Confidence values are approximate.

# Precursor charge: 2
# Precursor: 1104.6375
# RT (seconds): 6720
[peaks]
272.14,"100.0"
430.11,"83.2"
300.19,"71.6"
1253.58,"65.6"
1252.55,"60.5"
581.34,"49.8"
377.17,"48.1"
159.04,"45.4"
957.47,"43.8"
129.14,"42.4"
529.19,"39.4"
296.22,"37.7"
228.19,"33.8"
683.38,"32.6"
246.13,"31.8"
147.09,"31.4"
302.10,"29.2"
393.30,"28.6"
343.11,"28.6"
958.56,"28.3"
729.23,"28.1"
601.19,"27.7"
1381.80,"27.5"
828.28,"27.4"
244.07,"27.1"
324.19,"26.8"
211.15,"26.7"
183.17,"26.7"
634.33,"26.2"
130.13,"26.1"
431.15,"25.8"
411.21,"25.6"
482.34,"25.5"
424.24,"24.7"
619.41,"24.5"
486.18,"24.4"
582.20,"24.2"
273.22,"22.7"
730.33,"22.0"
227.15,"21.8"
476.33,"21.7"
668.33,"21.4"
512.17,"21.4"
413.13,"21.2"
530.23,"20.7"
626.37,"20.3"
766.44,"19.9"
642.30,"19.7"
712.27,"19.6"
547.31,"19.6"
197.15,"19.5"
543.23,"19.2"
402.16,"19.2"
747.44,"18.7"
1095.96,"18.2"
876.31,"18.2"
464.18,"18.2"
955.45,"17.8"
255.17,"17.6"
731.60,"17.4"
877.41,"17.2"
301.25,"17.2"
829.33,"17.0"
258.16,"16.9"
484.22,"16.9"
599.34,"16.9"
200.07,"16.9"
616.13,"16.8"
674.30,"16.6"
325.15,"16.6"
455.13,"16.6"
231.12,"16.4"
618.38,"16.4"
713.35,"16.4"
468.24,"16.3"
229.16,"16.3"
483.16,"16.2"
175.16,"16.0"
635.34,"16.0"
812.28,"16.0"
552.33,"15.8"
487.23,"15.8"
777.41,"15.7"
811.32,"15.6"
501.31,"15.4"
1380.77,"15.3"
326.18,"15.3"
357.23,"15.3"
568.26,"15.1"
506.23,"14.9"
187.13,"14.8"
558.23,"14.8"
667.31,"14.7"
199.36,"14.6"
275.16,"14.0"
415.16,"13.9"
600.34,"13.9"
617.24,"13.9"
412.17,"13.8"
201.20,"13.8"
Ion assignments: 147.09 = y1 +K, 246.13 = y2 +V, 377.17 = y3 +M, 476.33 = y4 +V, 547.31 = y5 +A, 634.33 = y6 +S, 747.44 = y7 +L, 957.47 = y9 +PL, 1252.55 = y12 +PVV, 1380.77 = y13 +K, 300.19 = b2 +WI, 486.18 = b3 +W, 601.19 = b4 +D, 729.23 = b5 +Q, 828.28 = b6 +V, 529.19 = y5-H2O, 468.24 = b3-H2O, 712.27 = b5-NH3, 811.32 = b6-NH3, 272.14 = a2, 829.33 = b6 isotope, 958.56 = y9 isotope
Putative peptide: WIWDQVKPVVPLLSAVMVK
Probability: 0.99
Modified residues: none | Formula: C107H170N24O24S | Monoisotopic mass: 2207.2541 Da | Error: +2.9 ppm | Matched intensity: 30% | Backbone bonds with an ion: 14 of 18 | Precursor neutral mass: 2207.260 Da

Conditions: Biological source: Salmonella phage SPN3US. The sample: material: cells; medium: M9CA medium with glucose. Digestion: trypsin. MS used: Orbitrap Fusion Lumos. Expect fragment mass errors of up to 0.5 m/z.